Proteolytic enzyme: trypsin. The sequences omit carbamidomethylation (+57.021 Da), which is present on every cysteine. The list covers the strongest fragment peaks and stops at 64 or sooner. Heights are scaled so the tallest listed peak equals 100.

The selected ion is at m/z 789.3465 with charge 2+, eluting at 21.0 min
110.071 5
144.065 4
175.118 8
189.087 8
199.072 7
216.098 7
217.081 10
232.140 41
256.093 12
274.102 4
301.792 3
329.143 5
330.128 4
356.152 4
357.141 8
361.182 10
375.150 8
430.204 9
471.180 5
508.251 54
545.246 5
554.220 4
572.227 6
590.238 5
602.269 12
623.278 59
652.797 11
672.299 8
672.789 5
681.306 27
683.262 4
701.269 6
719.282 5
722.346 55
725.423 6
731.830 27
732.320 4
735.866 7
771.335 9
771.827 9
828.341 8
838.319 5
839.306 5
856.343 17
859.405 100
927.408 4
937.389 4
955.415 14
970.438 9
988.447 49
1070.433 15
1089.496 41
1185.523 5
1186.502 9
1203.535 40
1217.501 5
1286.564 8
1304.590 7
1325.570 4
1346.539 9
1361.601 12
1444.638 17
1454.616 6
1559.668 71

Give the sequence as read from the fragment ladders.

For the precursor at m/z 789.3465 in charge state 2+, the neutral mass is 1576.678 Da.

y ions read from the C-terminal end; the starting point is water plus a proton (19.018):
y1 175.118: +156.100 = R
y2 232.140: +57.022 = G
y3 361.182: +129.042 = E
y4 508.251: +147.069 = F
y5 623.278: +115.027 = D
y6 722.346: +99.068 = V
y7 859.405: +137.059 = H
y8 988.447: +129.042 = E
y9 1089.496: +101.049 = T
y10 1203.535: +114.039 = N
y11 1304.590: +101.055 = T
y12 1361.601: +57.011 = G
Delta mass, final y ion to intact peptide (MH+): 216.08 = a gap that fits D + T, or E + S (order open)

Series: b; read from: N-terminus; start: a proton (1.007):
b2 217.081: +216.074 = a gap that fits D + T, or E + S (order open)
b3 274.102: +57.021 = G
b4 375.150: +101.048 = T
b6 590.238: +215.088 = a gap that fits N + T, or Q + S (order open)
b7 719.282: +129.044 = E
b8 856.343: +137.061 = H
b9 955.415: +99.072 = V
b10 1070.433: +115.018 = D
b11 1217.501: +147.068 = F
b12 1346.539: +129.038 = E
From the final b ion to the full peptide (MH+, water subtracted): 213.14 = a gap that fits G + R (order open)

These singly charged ions give only part of the sequence: <216.074>GTNTEHVDFEGR.

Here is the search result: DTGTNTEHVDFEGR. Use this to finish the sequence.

DT accounts for the 216.074 gap (calc. 216.075).
Calculated mass 1576.675 Da; observed 1576.678 Da.

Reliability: secure, 99%
Peak labels:
- 110.071: immonium H
- 175.118: y1+
- 189.087: a2+
- 199.072: b2-H2O+
- 216.098: int TN
- 217.081: b2+
- 232.140: y2+
- 256.093: b3-H2O+
- 274.102: b3+
- 357.141: b4-H2O+
- 361.182: y3+
- 375.150: b4+
- 430.204: y7++
- 471.180: b5-H2O+
- 508.251: y4+
- 545.246: y9++
- 572.227: b6-H2O+
- 590.238: b6+
- 602.269: y10++
- 623.278: y5+
- 652.797: y11++
- 672.299: y12-H2O++
- 672.789: y12-NH3++
- 681.306: y12++
- 701.269: b7-H2O+
- 719.282: b7+
- 722.346: y6+
- 731.830: y13++
- 828.341: a8+
- 838.319: b8-H2O+
- 839.306: b8-NH3+
- 856.343: b8+
- 859.405: y7+
- 927.408: a9+
- 937.389: b9-H2O+
- 955.415: b9+
- 970.438: y8-H2O+
- 988.447: y8+
- 1070.433: b10+
- 1089.496: y9+
- 1185.523: y10-H2O+
- 1186.502: y10-NH3+
- 1203.535: y10+
- 1217.501: b11+
- 1286.564: y11-H2O+
- 1304.590: y11+
- 1346.539: b12+
- 1361.601: y12+
- 1444.638: y13-H2O+